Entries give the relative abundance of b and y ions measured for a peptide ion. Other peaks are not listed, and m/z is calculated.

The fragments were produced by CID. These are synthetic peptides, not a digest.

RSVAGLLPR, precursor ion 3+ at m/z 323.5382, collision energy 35
m/z 122.574 (1) [b2^2], m/z 193.132 (1) [y3^2], m/z 249.674 (1) [y4^2], m/z 272.172 (100) [y2], m/z 278.184 (11) [y5^2], m/z 313.703 (1) [y6^2], m/z 343.209 (18) [b3], m/z 349.221 (89) [b7^2],
m/z 363.237 (1) [y7^2], m/z 385.256 (98) [y3], m/z 397.748 (1) [b8^2], m/z 406.753 (1) [y8^2], m/z 414.246 (25) [b4], m/z 471.267 (60) [b5], m/z 498.340 (6) [y4], m/z 555.361 (11) [y5],
m/z 584.352 (64) [b6], m/z 626.398 (1) [y6], m/z 697.436 (1) [b7]

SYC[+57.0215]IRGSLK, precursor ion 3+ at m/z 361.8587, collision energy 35
m/z 147.113 (1) [y1], m/z 251.103 (7) [b2], m/z 260.197 (1) [y2], m/z 280.679 (2) [y5^2], m/z 337.221 (5) [y6^2], m/z 340.663 (2) [b5^2], m/z 347.229 (1) [y3], m/z 369.174 (1) [b6^2],
m/z 404.250 (1) [y4], m/z 411.133 (2) [b3], m/z 412.690 (1) [b7^2], m/z 417.237 (100) [y7^2], m/z 469.232 (1) [b8^2], m/z 498.768 (9) [y8^2], m/z 524.217 (1) [b4], m/z 560.352 (1) [y5],
m/z 673.436 (1) [y6], m/z 680.318 (1) [b5], m/z 737.340 (1) [b6], m/z 824.372 (1) [b7], m/z 937.456 (1) [b8]

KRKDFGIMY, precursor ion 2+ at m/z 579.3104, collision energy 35
m/z 182.081 (2) [y1], m/z 285.203 (1) [b2], m/z 313.122 (10) [y2], m/z 338.200 (1) [b5^2], m/z 366.711 (1) [b6^2], m/z 413.298 (3) [b3], m/z 423.253 (14) [b7^2], m/z 426.206 (1) [y3],
m/z 483.227 (1) [y4], m/z 488.773 (100) [b8^2], m/z 515.263 (2) [y8^2], m/z 528.325 (9) [b4], m/z 630.296 (3) [y5], m/z 675.394 (2) [b5], m/z 732.415 (2) [b6], m/z 745.323 (1) [y6],
m/z 845.499 (25) [b7], m/z 873.417 (2) [y7], m/z 976.540 (2) [b8], m/z 1029.519 (1) [y8]

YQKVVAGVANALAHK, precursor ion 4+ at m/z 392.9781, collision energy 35
m/z 119.074 (1) [y3^3], m/z 142.589 (1) [y2^2], m/z 147.113 (4) [y1], m/z 178.108 (1) [y3^2], m/z 180.448 (1) [y5^3], m/z 218.462 (1) [y6^3], m/z 234.650 (3) [y4^2], m/z 242.142 (1) [y7^3],
m/z 260.150 (2) [b4^2], m/z 270.169 (2) [y5^2], m/z 275.164 (3) [y8^3], m/z 284.172 (2) [y2], m/z 292.129 (8) [b2], m/z 294.171 (2) [y9^3], m/z 309.684 (10) [b5^2], m/z 317.851 (15) [y10^3],
m/z 327.190 (3) [y6^2], m/z 345.203 (7) [b6^2], m/z 350.873 (6) [y11^3], m/z 355.209 (18) [y3], m/z 362.709 (13) [y7^2], m/z 373.713 (4) [b7^2], m/z 412.243 (6) [y8^2], m/z 420.224 (3) [b3],
m/z 423.248 (5) [b8^2], m/z 426.594 (23) [y13^3], m/z 440.754 (44) [y9^2], m/z 458.766 (6) [b9^2], m/z 468.293 (12) [y4], m/z 469.281 (10) [y14^3], m/z 474.933 (3) [b14^3], m/z 476.272 (100) [y10^2],
m/z 515.788 (8) [b10^2], m/z 519.293 (10) [b4], m/z 525.806 (20) [y11^2], m/z 539.330 (5) [y5], m/z 551.306 (9) [b11^2], m/z 575.341 (2) [y12^2], m/z 607.848 (1) [b12^2], m/z 618.361 (6) [b5],
m/z 639.388 (1) [y13^2], m/z 643.367 (1) [b13^2], m/z 653.373 (3) [y6], m/z 689.398 (2) [b6], m/z 724.410 (3) [y7], m/z 746.420 (1) [b7], m/z 823.478 (1) [y8], m/z 845.488 (1) [b8],
m/z 880.500 (1) [y9], m/z 916.525 (1) [b9], m/z 951.537 (1) [y10]

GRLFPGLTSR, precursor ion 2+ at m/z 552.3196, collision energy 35
m/z 175.119 (7) [y1], m/z 214.130 (14) [b2], m/z 262.151 (2) [y2], m/z 267.156 (2) [y5^2], m/z 286.171 (1) [b5^2], m/z 314.682 (1) [b6^2], m/z 315.682 (8) [y6^2], m/z 327.214 (7) [b3],
m/z 363.199 (5) [y3], m/z 371.224 (1) [b7^2], m/z 389.216 (4) [y7^2], m/z 421.748 (2) [b8^2], m/z 465.264 (1) [b9^2], m/z 474.282 (27) [b4], m/z 476.283 (3) [y4], m/z 523.809 (11) [y9^2],
m/z 533.304 (12) [y5], m/z 571.335 (4) [b5], m/z 628.357 (9) [b6], m/z 630.357 (100) [y6], m/z 741.441 (27) [b7], m/z 777.425 (32) [y7], m/z 842.488 (14) [b8], m/z 890.509 (52) [y8],
m/z 929.520 (18) [b9]

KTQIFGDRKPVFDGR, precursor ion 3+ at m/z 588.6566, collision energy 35
m/z 174.087 (1) [y3^2], m/z 175.119 (6) [y1], m/z 230.150 (6) [b2], m/z 232.140 (29) [y2], m/z 236.150 (1) [b4^2], m/z 297.156 (2) [y5^2], m/z 338.195 (5) [b6^2], m/z 345.682 (4) [y6^2],
m/z 347.167 (2) [y3], m/z 358.208 (2) [b3], m/z 395.708 (6) [b7^2], m/z 409.730 (4) [y7^2], m/z 471.293 (5) [b4], m/z 473.759 (15) [b8^2], m/z 487.780 (27) [y8^2], m/z 494.236 (4) [y4],
m/z 537.806 (10) [b9^2], m/z 545.294 (17) [y9^2], m/z 573.804 (7) [y10^2], m/z 593.304 (2) [y5], m/z 618.361 (5) [b5], m/z 635.867 (4) [b11^2], m/z 647.339 (25) [y11^2], m/z 675.382 (15) [b6],
m/z 690.357 (11) [y6], m/z 703.881 (22) [y12^2], m/z 709.401 (3) [b12^2], m/z 766.915 (70) [b13^2], m/z 767.910 (53) [y13^2], m/z 790.409 (8) [b7], m/z 795.425 (6) [b14^2], m/z 818.434 (100) [y14^2],
m/z 818.452 (100) [y7], m/z 946.510 (5) [b8], m/z 974.553 (2) [y8], m/z 1074.605 (2) [b9], m/z 1089.580 (1) [y9], m/z 1146.601 (1) [y10], m/z 1171.658 (1) [b10], m/z 1293.670 (1) [y11],
m/z 1406.754 (1) [y12]

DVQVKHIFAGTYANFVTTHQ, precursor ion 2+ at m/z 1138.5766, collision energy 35
m/z 343.161 (9) [b3], m/z 385.183 (6) [y3], m/z 442.230 (9) [b4], m/z 486.231 (16) [y4], m/z 570.325 (2) [b5], m/z 585.299 (6) [y5], m/z 591.283 (2) [y10^2], m/z 655.312 (5) [y12^2],
m/z 680.356 (3) [b12^2], m/z 707.383 (2) [b6], m/z 715.875 (2) [b13^2], m/z 732.367 (9) [y6], m/z 785.388 (2) [y14^2], m/z 820.468 (45) [b7], m/z 846.410 (12) [y7], m/z 846.431 (12) [b15^2],
m/z 853.918 (14) [y15^2], m/z 917.448 (27) [y8], m/z 946.489 (7) [b17^2], m/z 967.500 (31) [y17^2], m/z 967.536 (31) [b8], m/z 997.013 (9) [b18^2], m/z 1031.529 (17) [y18^2], m/z 1038.573 (45) [b9],
m/z 1065.542 (100) [b19^2], m/z 1081.063 (72) [y19^2], m/z 1095.595 (21) [b10]